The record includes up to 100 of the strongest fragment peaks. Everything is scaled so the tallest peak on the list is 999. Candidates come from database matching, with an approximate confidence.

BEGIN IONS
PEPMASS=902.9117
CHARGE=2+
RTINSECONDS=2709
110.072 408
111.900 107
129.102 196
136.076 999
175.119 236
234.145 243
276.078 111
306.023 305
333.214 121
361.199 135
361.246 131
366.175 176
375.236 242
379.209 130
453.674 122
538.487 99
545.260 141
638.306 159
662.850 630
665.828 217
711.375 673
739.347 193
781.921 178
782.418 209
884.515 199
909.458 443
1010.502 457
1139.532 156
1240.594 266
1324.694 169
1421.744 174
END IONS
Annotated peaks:
y1-H2O+ 129.102
imm Y 136.076
y2+ 234.145
y3+ 333.214
y5+ 638.306
y6+ 739.347
y8+ 909.458
y9+ 1010.502
y11+ 1240.594
Hits:
  ESYGQTETGLTC[Propionamide]MVSK | moderate
Neutral mass: 1803.809 Da

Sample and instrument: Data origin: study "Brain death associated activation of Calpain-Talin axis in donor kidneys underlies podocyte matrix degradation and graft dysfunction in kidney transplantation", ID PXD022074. Origin (species): Homo sapiens. Experimental condition: run type: fraction series; material: kidney cortex biopsy, pooled; fraction: gel slice 12. Digestion enzyme: trypsin. The data come from Q Exactive HF.